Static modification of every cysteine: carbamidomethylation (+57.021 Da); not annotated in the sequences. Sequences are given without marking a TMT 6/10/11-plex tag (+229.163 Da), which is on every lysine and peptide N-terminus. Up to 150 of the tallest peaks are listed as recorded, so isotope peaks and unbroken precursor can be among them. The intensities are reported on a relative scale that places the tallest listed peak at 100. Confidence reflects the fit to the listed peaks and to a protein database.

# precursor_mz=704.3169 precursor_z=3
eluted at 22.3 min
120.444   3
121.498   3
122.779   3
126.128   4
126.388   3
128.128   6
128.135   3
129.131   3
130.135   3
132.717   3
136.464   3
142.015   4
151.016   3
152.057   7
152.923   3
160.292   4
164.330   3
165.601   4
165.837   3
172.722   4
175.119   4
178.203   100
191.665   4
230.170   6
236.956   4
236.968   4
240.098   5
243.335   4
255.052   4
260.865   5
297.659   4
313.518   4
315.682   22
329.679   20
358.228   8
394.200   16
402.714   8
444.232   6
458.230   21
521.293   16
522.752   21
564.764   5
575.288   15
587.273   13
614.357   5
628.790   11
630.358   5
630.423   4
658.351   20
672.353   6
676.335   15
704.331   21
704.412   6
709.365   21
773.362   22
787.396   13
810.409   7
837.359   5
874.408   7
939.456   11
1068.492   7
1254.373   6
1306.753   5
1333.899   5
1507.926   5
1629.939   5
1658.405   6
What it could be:
1. QYHEQEETPEM[Oxidation]M[Oxidation]AAR | 99%
Elemental formula: C84[13C]4H136N23[15N]O32S2 | Calculated mass: 2109.9298 Da | Taxon: Mus musculus
Matched peaks:
m/z 175.119: y(1)
m/z 837.359: y(7)
m/z 358.228: b(1)
m/z 521.293: b(2)
m/z 658.351: b(3)
m/z 329.679: b(3)^2
m/z 787.396: b(4)
m/z 394.200: b(4)^2
m/z 458.230: b(5)^2
m/z 522.752: b(6)^2
m/z 587.273: b(7)^2
m/z 773.362: y(7)-64
m/z 874.408: y(8)-64
m/z 628.790: b(8)-18^2
m/z 630.358: a(3)
m/z 230.170: whole tag
m/z 126.128: reporter ion
m/z 128.128: reporter ion
m/z 128.135: reporter ion
m/z 129.131: reporter ion
m/z 130.135: reporter ion

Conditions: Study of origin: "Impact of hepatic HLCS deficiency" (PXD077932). Source organism: Mus musculus. Conditions of this sample: run type: fraction series; material: liver; genotype: Hlcs floxed; time: 24 h fasted; tmt mix: eGFP-injected control and iCre-injected Hlcs liver knockout; fraction: 20. The digest was prepared with trypsin. Acquisition details: instrument Orbitrap Fusion Lumos, fragmentation HCD.